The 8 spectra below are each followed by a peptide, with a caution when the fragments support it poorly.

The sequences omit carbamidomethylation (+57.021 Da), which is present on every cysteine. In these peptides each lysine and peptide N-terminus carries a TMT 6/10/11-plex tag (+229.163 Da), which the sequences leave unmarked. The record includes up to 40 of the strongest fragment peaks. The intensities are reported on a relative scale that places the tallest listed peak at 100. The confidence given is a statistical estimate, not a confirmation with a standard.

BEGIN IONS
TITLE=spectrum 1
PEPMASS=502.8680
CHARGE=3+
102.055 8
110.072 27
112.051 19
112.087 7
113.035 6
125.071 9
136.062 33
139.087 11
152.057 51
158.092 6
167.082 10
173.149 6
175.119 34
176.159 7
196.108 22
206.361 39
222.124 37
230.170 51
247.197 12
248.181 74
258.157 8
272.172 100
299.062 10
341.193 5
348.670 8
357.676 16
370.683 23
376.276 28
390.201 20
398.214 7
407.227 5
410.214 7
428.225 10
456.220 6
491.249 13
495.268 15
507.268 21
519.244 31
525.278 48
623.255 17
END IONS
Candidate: CETS[Phospho]PPSS[Phospho]PR
Confidence: 0.85
Alternatives: CET[Phospho]SPPSS[Phospho]PR 0.10
Same sequence; the site is what is uncertain.
Mods: phosphorylation on S4 and phosphorylation on S8; Error: -0.3 ppm; Intensity explained: 40%; Bond coverage: 5 of 9; Stretches of unproven order: T3-P5, P6-S8
Fragment assignments for the leading candidate:
ion	m/z
y2	272.172
tag ion	230.170
y5-H3PO4	525.278
y1	175.119
b2	519.244
b1	390.201
y5	623.255
a2	491.249
y4-H3PO4	428.225
Imm-E	102.055
Imm-R-NH3	112.087
y1-NH3	158.092
y3-H3PO4	341.193

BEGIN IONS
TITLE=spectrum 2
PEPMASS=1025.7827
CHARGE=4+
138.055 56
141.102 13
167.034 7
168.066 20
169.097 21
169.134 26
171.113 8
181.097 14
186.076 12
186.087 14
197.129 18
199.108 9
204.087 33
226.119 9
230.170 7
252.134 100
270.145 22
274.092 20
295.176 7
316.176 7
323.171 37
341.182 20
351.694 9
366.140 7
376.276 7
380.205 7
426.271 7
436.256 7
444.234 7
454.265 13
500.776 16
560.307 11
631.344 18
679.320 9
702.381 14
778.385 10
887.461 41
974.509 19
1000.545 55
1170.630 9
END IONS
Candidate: no reliable match

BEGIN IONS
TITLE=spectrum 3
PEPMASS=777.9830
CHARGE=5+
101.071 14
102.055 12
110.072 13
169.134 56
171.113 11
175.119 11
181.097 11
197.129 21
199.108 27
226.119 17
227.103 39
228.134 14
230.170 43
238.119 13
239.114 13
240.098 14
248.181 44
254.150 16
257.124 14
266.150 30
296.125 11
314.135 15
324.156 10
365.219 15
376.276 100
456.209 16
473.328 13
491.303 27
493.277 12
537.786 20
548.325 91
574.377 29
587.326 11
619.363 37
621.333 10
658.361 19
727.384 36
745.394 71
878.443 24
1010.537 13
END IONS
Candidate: none found

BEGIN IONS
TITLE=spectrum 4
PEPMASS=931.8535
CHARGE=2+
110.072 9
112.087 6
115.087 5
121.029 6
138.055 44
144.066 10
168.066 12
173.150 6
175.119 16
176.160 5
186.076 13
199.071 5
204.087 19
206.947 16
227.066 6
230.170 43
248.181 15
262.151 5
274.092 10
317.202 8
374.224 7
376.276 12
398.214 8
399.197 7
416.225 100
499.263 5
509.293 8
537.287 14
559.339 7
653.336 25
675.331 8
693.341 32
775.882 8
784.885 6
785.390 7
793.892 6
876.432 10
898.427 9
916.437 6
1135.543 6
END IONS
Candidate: SGYSS[Phospho]PGS[Phospho]PGT[Phospho]PGSR
Confidence: 0.70
Alternatives: SGYS[Phospho]SPGS[Phospho]PGT[Phospho]PGSR 0.30
Same sequence; the site is what is uncertain.
Fragment assignments for the leading candidate:
ion	m/z
y4	416.225
tag ion	230.170
b5-H3PO4	693.341
y7-H3PO4	653.336
y1	175.119
b3	537.287
y4-H2O	398.214
a3	509.293
b1	317.202
b2	374.224
y4-NH3	399.197
Imm-R-NH3	112.087
y5-H3PO4	499.263
y2	262.151

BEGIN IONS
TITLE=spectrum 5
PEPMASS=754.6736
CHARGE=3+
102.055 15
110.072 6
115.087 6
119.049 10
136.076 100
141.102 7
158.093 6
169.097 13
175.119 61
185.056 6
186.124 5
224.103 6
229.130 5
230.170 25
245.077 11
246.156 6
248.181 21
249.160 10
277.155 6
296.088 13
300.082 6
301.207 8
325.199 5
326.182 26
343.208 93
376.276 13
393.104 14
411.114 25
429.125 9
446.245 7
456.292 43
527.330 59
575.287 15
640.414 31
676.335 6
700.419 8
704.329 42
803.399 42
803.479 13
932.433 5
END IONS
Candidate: unknown

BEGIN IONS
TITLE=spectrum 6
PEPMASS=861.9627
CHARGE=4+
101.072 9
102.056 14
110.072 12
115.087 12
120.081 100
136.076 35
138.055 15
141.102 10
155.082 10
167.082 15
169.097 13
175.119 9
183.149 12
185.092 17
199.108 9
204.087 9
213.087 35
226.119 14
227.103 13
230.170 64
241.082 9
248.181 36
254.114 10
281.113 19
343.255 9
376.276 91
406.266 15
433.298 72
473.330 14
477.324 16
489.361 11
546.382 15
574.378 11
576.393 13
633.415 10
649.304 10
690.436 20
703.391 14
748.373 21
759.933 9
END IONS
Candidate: no confident match

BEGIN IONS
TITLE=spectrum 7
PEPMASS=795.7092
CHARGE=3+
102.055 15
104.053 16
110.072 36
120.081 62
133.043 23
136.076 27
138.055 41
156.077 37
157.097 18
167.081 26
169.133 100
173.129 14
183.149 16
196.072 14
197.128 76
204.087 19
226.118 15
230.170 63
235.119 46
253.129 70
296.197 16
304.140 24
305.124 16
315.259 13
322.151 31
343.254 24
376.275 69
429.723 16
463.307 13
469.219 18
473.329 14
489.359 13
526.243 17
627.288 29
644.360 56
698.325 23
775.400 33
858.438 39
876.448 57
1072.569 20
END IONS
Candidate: not identified

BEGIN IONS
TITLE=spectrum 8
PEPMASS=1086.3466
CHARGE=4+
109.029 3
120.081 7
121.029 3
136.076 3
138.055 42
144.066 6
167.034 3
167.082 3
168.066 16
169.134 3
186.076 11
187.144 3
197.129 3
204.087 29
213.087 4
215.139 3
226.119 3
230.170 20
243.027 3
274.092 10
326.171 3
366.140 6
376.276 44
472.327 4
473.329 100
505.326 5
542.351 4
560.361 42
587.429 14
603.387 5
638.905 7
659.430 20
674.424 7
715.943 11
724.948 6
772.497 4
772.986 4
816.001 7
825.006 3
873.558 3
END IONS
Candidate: unassigned

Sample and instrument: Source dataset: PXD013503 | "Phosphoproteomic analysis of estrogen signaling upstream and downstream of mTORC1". The biological material was derived from Homo sapiens. Which instrument? Q Exactive.